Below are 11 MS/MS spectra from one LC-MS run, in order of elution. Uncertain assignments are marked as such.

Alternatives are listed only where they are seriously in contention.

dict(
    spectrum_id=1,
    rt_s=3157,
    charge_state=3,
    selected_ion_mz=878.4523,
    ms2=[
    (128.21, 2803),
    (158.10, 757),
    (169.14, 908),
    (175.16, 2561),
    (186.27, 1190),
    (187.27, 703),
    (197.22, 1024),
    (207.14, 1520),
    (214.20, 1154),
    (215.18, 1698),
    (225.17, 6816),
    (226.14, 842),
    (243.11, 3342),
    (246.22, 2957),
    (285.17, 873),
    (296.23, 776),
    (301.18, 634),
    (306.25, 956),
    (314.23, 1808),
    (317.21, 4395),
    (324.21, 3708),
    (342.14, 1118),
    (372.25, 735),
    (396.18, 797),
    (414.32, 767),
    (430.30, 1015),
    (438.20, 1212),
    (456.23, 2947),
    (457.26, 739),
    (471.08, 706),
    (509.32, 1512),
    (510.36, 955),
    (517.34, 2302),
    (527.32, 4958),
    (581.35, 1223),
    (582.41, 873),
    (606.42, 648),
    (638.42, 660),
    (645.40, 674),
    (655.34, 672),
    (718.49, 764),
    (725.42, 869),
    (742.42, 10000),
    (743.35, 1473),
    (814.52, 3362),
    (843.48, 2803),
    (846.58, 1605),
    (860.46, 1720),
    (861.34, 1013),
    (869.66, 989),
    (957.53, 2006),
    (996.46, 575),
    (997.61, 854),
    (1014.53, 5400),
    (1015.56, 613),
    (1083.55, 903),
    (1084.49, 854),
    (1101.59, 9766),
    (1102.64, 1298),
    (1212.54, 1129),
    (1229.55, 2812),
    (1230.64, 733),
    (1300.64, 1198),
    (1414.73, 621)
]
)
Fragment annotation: 175.16 -> y1 +R; 246.22 -> y2 +A; 430.30 -> y4 +AI; 581.35 -> y10^2+; 301.18 -> b4; 414.32 -> b5 +L; 158.10 -> y1-17; 342.14 -> y3-17; 1101.59 -> y20-18^2+; 396.18 -> b5-18; 814.52 -> a9; 509.32 -> b6-18 or y5-18; 527.32 -> y5 or b6
Top candidate: AAGTLISNNIDSLSDIRAYMPAIAR (fair, 70%)

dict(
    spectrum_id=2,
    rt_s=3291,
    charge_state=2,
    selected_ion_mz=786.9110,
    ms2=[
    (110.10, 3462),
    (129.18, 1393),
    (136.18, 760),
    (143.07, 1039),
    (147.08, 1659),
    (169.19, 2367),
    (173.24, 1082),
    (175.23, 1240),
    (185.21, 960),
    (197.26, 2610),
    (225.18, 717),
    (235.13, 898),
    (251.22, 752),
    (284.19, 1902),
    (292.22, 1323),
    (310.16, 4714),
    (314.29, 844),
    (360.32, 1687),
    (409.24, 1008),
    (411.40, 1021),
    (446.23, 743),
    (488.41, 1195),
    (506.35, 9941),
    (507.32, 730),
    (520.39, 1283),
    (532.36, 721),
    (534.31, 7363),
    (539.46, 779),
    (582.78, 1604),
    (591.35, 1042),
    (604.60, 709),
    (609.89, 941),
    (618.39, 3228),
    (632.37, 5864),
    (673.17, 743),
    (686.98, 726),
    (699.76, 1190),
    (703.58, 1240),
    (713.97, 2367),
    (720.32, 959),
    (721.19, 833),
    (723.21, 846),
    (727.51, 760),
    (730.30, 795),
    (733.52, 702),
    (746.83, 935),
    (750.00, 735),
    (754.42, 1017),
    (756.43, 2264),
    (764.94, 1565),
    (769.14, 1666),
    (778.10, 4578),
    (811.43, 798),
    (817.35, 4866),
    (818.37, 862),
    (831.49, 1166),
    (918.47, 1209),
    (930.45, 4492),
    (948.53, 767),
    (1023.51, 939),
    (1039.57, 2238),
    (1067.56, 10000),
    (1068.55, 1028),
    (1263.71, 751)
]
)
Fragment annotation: 147.08 -> y1 +K; 310.16 -> y2 +Y; 409.24 -> y3 +V; 506.35 -> y4 +P; 756.43 -> y6 +LH; 539.46 -> b4; 817.35 -> b6 +YD; 930.45 -> b7 +L; 1067.56 -> b8 +H; 534.31 -> b8^2+; 582.78 -> b9^2+ +P; 1263.71 -> b10 +V; 632.37 -> b10^2+; 713.97 -> b11^2+ +Y; 129.18 -> y1-18; 292.22 -> y2-18; 778.10 -> p-18^2+; 110.10 -> immonium H; 136.18 -> immonium Y; 507.32 -> y4 M+1; 818.37 -> b6 M+1; 1068.55 -> b8 M+1
Top candidate: (+26)-LRDQYDLHPVYK (speculative, 35%)

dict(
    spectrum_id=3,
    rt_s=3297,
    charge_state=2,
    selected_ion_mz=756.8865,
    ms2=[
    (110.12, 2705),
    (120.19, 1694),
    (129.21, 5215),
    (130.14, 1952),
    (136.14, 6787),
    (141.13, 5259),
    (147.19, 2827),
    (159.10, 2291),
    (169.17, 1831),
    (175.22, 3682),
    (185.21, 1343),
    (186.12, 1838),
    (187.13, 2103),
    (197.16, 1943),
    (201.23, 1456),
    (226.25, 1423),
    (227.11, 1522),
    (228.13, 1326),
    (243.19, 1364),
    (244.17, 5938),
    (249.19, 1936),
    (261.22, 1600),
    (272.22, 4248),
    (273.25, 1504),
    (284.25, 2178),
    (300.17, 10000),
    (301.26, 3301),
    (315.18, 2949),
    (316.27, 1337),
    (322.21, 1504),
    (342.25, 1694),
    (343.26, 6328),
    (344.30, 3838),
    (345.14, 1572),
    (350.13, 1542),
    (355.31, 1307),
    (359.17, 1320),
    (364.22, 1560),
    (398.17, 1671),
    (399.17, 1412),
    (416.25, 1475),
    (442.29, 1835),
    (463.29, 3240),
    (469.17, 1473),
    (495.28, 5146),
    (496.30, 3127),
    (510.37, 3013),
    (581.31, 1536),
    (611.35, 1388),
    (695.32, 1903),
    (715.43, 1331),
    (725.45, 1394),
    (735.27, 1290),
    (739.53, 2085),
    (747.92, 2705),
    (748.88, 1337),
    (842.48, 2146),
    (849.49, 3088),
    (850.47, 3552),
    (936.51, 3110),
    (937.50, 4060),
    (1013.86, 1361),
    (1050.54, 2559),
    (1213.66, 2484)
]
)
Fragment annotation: 147.19 -> y1 +K; 261.22 -> y2 +N; 398.17 -> y3 +H; 495.28 -> y4 +P; 849.49 -> y7 +PQE; 936.51 -> y8 +S; 300.17 -> b2 +IW; 463.29 -> b3 +Y; 129.21 -> y1-18; 243.19 -> y2-18; 244.17 -> y2-17; 272.22 -> a2; 110.12 -> immonium H; 136.14 -> immonium Y; 159.10 -> immonium W
Top candidate: IWYISPQEPHNK selected as M+1 (good, 85%); IWYISPQ(deam)EPHNK (speculative, 10%)
Either deamidation, or the instrument picked a heavier isotope.
Mods: none; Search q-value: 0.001; Order not fixed by the main ion series: I1-W2, P6-E8

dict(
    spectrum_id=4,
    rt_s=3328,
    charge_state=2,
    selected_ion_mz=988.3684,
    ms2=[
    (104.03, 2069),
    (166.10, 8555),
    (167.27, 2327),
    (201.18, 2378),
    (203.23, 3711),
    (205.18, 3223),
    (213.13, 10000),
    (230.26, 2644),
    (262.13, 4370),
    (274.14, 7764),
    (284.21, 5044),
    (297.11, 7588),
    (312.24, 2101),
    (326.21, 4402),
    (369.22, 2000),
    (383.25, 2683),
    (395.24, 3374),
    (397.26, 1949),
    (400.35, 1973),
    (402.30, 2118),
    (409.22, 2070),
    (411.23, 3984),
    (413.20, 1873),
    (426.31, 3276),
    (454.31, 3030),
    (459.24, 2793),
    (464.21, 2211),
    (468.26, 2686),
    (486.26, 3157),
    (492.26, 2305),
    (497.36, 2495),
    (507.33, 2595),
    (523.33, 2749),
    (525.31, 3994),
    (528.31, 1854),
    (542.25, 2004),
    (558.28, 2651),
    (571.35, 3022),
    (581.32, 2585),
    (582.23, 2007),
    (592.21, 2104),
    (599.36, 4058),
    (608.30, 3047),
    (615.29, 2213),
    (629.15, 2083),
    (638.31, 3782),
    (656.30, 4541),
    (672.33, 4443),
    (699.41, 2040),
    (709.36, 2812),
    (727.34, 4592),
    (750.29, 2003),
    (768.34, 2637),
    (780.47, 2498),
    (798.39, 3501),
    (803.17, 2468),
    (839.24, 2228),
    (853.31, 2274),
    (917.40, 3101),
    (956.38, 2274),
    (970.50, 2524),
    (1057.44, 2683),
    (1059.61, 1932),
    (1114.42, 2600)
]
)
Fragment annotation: 166.10 -> y1 +M(ox); 297.11 -> y2 +M; 411.23 -> y4 +GG; 542.25 -> y5 +M; 203.23 -> b2 +SD; 274.14 -> b3 +A; 486.26 -> b5 +PD; 599.36 -> b6 +L; 727.34 -> b8 +GA; 798.39 -> b9 +A; 468.26 -> b5-18; 581.32 -> b6-18; 709.36 -> b8-18; 780.47 -> b9-18; 1057.44 -> b12-18; 1114.42 -> b13-18; 571.35 -> a6; 699.41 -> a8; 638.31 -> y7-18 or b7-18; 656.30 -> y7 or b7; 104.03 -> immonium M
Top candidate: SDAPDLGAAGGM(diox)GGMGGMGGMM(ox) (tentative, 55%); SDAPDLGAAGGM(ox)GGM(diox)GGMGGMM (speculative, 20%)
The doubt is over which residue is modified.

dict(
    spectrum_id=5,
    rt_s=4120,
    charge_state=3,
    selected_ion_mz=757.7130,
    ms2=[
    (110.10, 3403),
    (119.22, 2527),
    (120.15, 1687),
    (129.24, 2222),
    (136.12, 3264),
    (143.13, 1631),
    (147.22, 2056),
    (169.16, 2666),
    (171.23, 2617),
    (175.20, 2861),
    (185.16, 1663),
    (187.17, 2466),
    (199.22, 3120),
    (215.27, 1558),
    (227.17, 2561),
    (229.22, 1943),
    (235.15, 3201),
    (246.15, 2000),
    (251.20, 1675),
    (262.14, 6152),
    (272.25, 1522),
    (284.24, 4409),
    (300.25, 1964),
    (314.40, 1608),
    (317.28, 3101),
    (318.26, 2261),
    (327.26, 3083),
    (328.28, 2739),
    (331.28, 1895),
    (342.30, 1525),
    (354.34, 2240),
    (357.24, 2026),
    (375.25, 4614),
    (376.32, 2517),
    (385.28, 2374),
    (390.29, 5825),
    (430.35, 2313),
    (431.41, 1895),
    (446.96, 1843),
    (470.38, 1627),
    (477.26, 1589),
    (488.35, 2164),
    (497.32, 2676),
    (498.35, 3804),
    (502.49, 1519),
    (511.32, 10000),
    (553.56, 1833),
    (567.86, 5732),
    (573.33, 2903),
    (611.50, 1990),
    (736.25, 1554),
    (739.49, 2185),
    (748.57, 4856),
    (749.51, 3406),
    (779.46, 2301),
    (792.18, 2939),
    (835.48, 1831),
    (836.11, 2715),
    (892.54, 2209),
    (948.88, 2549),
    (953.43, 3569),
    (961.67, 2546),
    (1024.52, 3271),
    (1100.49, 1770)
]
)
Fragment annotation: 175.20 -> y1 +R; 272.25 -> y2 +P; 953.43 -> y8; 477.26 -> y8^2+; 1024.52 -> y9 +A; 779.46 -> b6; 390.29 -> b6^2+; 892.54 -> b7 +I; 446.96 -> b7^2+; 511.32 -> b8^2+ +E; 567.86 -> b9^2+ +L; 342.30 -> y3-17; 110.10 -> immonium H; 136.12 -> immonium Y
Top candidate: VRQEEHIELIASENYTSPR (tentative, 60%)

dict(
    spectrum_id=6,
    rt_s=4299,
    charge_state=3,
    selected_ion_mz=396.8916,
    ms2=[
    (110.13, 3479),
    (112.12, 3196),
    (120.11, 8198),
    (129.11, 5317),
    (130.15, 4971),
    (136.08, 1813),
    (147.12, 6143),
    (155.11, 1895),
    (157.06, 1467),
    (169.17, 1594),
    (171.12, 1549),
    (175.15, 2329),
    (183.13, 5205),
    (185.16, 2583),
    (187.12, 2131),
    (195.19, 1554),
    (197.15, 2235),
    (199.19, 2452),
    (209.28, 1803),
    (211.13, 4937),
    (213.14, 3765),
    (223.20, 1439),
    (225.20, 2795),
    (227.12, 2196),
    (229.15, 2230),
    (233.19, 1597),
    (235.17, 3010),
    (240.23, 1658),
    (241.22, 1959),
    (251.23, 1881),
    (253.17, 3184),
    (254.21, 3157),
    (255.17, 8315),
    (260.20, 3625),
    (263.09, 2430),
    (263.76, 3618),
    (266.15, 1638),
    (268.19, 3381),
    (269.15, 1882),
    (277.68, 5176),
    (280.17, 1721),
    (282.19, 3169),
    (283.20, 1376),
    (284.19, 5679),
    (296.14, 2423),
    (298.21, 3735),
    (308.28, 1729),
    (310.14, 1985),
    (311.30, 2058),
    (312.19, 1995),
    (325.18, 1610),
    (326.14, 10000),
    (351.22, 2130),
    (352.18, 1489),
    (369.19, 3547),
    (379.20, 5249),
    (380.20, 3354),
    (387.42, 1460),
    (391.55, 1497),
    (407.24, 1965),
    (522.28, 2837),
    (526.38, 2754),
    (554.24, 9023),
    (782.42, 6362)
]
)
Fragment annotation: 147.12 -> y1 +K; 260.20 -> y2 +L; 407.24 -> y3 +F; 522.28 -> y4 +D; 296.14 -> b2 +(+26)-LR; 213.14 -> b3^2+ +E; 554.24 -> b4 +E; 277.68 -> b4^2+; 782.42 -> b6 +LD; 129.11 -> y1-18; 112.12 -> a1; 268.19 -> a2; 120.11 -> immonium F
Top candidate: (+26)-LREELDFLK (fair, 75%)

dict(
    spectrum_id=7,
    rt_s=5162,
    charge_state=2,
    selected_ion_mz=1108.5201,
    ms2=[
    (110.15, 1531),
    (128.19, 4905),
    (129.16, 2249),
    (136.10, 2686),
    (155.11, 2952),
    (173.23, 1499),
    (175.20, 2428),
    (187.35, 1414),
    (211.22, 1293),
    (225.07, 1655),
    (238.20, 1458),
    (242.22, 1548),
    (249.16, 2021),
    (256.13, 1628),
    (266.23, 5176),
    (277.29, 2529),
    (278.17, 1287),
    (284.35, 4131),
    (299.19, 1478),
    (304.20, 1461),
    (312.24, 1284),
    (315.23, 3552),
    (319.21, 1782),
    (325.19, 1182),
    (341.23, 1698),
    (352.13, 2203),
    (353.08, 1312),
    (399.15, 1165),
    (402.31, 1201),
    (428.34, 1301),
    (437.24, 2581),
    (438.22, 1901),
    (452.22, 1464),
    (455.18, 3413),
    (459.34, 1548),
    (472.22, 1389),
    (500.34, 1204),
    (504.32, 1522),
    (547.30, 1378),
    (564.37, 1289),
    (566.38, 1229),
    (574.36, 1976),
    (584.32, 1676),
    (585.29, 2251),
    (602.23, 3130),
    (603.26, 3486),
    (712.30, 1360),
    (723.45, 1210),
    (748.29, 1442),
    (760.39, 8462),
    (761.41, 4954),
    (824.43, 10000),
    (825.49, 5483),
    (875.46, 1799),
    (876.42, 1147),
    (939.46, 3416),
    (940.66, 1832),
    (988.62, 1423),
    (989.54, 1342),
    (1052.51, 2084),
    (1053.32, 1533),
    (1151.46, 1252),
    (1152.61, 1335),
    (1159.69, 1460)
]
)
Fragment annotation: 175.20 -> y1 +R; 304.20 -> y2 +E; 564.37 -> y4 +M(ox)L; 824.43 -> y6 +PY; 939.46 -> y7 +D; 1052.51 -> y8 +I; 1151.46 -> y9 +V; 284.35 -> b2 +(ac)-LQ; 341.23 -> b3 +G; 455.18 -> b4 +N; 602.23 -> b5 +F; 547.30 -> y4-17; 266.23 -> b2-18; 437.24 -> b4-18; 584.32 -> b5-18; 585.29 -> b5-17; 748.29 -> b6-17; 128.19 -> a1; 256.13 -> a2; 574.36 -> a5; 136.10 -> immonium Y; 825.49 -> y6 M+1; 1053.32 -> y8 M+1
Top candidate: (ac)-LQGNFYNDAVIDPYM(ox)LER (fair, 75%)

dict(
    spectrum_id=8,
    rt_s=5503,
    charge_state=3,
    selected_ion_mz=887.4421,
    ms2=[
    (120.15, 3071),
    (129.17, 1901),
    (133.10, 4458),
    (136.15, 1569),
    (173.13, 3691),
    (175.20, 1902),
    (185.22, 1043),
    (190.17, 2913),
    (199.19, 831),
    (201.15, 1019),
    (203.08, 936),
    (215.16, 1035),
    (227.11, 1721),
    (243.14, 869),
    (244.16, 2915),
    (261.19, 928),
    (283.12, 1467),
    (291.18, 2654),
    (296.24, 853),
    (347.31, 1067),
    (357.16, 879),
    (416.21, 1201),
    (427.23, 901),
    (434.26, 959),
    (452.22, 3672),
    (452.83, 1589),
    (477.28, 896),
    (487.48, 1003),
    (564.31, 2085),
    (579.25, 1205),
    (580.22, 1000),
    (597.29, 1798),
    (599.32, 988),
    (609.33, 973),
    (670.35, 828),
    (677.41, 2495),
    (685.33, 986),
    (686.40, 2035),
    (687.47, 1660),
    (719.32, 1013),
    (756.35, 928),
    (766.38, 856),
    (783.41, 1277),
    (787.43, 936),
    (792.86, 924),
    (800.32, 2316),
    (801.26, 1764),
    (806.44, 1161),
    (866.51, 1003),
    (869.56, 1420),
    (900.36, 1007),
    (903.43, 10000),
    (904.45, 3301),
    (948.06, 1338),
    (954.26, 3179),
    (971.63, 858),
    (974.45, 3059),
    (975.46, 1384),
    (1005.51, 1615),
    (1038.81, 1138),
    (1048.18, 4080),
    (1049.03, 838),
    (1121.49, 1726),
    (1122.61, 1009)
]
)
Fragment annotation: 175.20 -> y1 +R; 477.28 -> y4 +TSN; 564.31 -> y5 +S; 677.41 -> y6 +L; 806.44 -> y7 +E; 903.43 -> y8 +P; 452.22 -> y8^2+; 974.45 -> y9 +A; 1121.49 -> y10 +F; 244.16 -> b2 +DQ; 357.16 -> b3 +L; 599.32 -> b5 +NQ; 670.35 -> b6 +A; 783.41 -> b7 +L; 227.11 -> b2-17; 766.38 -> b7-17; 120.15 -> immonium F; 136.15 -> immonium Y; 904.45 -> y8 M+1; 975.46 -> y9 M+1; 1122.61 -> y10 M+1
Top candidate: DQLNQALKPYGYFFAPELSTSNR selected as M+1 (firm, 98%)
Mods: none; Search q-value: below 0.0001; Order not fixed by the main ion series: D1-Q2, N4-Q5, K8-F13, T20-N22

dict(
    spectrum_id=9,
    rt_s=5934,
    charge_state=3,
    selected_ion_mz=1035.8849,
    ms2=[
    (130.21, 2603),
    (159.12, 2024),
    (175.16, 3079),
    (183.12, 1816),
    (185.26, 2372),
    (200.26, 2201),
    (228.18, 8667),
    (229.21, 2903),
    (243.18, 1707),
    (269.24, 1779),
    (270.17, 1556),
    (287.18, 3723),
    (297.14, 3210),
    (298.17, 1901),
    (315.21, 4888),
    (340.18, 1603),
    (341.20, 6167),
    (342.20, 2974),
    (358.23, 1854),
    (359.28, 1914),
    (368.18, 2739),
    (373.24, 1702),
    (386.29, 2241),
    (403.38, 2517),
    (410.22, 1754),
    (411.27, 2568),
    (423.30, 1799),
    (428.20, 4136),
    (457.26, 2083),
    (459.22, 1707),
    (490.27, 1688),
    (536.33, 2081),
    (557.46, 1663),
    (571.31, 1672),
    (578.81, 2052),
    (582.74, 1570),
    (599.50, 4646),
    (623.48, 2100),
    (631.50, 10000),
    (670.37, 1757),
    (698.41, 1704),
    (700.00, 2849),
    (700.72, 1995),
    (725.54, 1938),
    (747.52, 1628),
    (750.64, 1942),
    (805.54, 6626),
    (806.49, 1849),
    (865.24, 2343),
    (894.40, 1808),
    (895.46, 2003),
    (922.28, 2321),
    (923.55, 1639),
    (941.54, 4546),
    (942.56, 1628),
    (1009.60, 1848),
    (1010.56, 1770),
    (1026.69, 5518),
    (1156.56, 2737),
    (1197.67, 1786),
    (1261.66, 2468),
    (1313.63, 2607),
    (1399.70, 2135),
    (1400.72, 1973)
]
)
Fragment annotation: 175.16 -> y1 +R; 571.31 -> y5; 805.54 -> y7 +PH; 403.38 -> y7^2+; 1261.66 -> y11; 631.50 -> y11^2+; 315.21 -> b4; 386.29 -> b5 +A; 228.18 -> y2-18; 297.14 -> b4-18; 368.18 -> b5-18; 287.18 -> a4; 358.23 -> a5; 806.49 -> y7 M+1
Top candidate: ASVGAPPDILGPLGQNWGLPPM(ox)DPHIIVAR selected as M+1 (good, 90%)
Mods: oxidation on M22; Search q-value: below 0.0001; Order not fixed by the main ion series: A1-G4, P6-L19, P20-D23, P24-H25, I26-A29

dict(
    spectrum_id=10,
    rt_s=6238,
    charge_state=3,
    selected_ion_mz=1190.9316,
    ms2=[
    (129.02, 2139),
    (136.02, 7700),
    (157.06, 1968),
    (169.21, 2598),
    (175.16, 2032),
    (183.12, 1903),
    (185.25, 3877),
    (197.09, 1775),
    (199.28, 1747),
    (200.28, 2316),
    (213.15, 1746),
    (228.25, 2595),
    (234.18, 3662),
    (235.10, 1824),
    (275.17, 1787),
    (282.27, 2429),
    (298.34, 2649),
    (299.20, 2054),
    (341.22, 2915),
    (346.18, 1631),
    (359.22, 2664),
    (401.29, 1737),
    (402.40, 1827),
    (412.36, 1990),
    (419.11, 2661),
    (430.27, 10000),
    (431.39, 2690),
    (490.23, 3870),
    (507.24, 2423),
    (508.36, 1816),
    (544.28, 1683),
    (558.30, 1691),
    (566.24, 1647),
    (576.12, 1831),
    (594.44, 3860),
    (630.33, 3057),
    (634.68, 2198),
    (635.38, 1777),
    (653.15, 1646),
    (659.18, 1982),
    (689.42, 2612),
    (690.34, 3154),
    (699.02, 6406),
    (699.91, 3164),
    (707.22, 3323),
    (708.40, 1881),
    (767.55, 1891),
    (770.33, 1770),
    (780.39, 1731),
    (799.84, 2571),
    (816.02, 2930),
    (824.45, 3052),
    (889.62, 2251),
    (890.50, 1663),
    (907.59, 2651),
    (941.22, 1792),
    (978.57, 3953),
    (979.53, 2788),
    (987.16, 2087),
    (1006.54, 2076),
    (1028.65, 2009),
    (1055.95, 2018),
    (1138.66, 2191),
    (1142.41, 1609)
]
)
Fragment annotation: 234.18 -> y2 +SK; 430.27 -> y4 +PV; 630.33 -> y6 +SI; 767.55 -> y7 +H; 824.45 -> y8 +G; 129.02 -> b2 +AG; 200.28 -> b3 +A; 507.24 -> b6 +SGY; 707.22 -> b8 +SI; 907.59 -> b10 +SL; 978.57 -> b11 +A; 1138.66 -> b12 +C(cam); 699.02 -> b14^2+ +EE; 412.36 -> y4-18; 689.42 -> b8-18; 594.44 -> b7 or y11^2+; 136.02 -> immonium Y; 431.39 -> y4 M+1; 708.40 -> b8 M+1; 979.53 -> b11 M+1
Top candidate: AGASGYSISLAC(cam)EEYALNLPAIESYIGHSIPVSK selected as M+3 (good, 90%)
Mods: carbamidomethylation on C12; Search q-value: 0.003; Order not fixed by the main ion series: A1-G2, S4-Y6, S7-I8, S9-L10, Y15-I26, S29-I30, P31-V32, S33-K34

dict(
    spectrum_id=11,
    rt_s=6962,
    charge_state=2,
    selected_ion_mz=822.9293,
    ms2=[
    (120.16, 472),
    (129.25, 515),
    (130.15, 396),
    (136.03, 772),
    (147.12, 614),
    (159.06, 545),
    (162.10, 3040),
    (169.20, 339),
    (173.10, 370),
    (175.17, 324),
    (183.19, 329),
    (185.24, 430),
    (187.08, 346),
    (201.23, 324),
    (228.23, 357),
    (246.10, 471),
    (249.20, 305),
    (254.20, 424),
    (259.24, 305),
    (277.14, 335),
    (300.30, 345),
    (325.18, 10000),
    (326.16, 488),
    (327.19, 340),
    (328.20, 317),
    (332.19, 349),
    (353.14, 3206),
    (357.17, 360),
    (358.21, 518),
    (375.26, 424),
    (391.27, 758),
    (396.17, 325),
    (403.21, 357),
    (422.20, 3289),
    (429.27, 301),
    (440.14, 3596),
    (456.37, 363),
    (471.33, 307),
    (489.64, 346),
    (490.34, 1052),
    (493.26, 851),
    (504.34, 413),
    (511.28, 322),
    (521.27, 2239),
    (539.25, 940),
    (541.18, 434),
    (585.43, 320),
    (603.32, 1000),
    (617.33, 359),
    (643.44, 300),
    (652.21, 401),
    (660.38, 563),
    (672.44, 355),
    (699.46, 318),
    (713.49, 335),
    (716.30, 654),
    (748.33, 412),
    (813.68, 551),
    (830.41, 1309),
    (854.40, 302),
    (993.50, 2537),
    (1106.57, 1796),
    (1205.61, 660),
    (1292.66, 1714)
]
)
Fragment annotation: 147.12 -> y1 +K; 246.10 -> y2 +V; 375.26 -> y3 +E; 490.34 -> y4 +D; 603.32 -> y5 +I; 716.30 -> y6 +L; 830.41 -> y7 +N; 993.50 -> y8 +Y; 1106.57 -> y9 +I; 1205.61 -> y10 +V; 1292.66 -> y11 +S; 353.14 -> b2 +(+26)-YY; 440.14 -> b3 +S; 539.25 -> b4 +V; 652.21 -> b5 +I; 228.23 -> y2-18; 357.17 -> y3-18; 358.21 -> y3-17; 422.20 -> b3-18; 521.27 -> b4-18; 162.10 -> a1; 325.18 -> a2; 511.28 -> a4; 136.03 -> immonium Y
Top candidate: (+26)-YYSVIYNLIDEVK (good, 85%)
Mods: an acetaldehyde adduct on the N-terminus; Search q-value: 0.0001; Order not fixed by the main ion series: Y1-Y2

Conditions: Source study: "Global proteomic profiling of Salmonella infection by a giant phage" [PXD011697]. Sample conditions: organism: Salmonella enterica serovar Typhimurium; material: cells; medium: M9CA medium with glucose. Digestion protease: trypsin. Acquisition was done on Orbitrap Fusion Lumos. Fragment tolerance: 0.5 m/z.